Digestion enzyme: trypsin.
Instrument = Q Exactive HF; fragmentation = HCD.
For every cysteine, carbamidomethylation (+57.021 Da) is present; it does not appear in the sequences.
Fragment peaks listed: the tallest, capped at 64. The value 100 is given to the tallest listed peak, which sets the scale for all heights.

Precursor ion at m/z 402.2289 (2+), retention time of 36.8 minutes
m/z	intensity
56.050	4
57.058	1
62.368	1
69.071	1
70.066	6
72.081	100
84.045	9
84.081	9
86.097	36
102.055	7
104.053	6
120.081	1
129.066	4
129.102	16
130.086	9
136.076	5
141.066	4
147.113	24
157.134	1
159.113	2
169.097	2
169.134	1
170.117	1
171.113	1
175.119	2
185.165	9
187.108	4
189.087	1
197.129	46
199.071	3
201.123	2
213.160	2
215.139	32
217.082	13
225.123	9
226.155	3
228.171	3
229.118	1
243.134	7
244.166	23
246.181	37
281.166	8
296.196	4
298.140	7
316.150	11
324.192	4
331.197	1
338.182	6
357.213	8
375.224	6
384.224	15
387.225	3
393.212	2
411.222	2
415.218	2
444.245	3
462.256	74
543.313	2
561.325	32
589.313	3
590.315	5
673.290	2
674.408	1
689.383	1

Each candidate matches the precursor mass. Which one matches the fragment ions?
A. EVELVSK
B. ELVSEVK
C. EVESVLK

ELVSEVK, choice B.

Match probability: 0.99
Peak annotations: V immonium 72.081 | E-H2O immonium 84.045 | K-NH3 immonium 84.081 | L/I immonium 86.097 | a1 102.055 | y1-H2O 129.102 | y1-NH3 130.086 | y1 147.113 | VS-CO internal 159.113 | VS-H2O internal 169.097 | LV-CO internal 185.165 | VS internal 187.108 | SE-CO internal 189.087 | SE-H2O internal 199.071 | EV-CO internal 201.123 | LV internal 213.160 | a2 215.139 | SE internal 217.082 | b2-H2O 225.123 | y2-H2O 228.171 | EV internal 229.118 | b2 243.134 | y2 246.181 | y5++ 281.166 | VSE-H2O internal 298.140 | VSE internal 316.150 | b3-H2O 324.192 | y3-H2O 357.213 | y3 375.224 | b4-H2O 411.222 | VSEV internal 415.218 | y4-H2O 444.245 | y4 462.256 | y5-H2O 543.313 | y5 561.325 | y6 674.408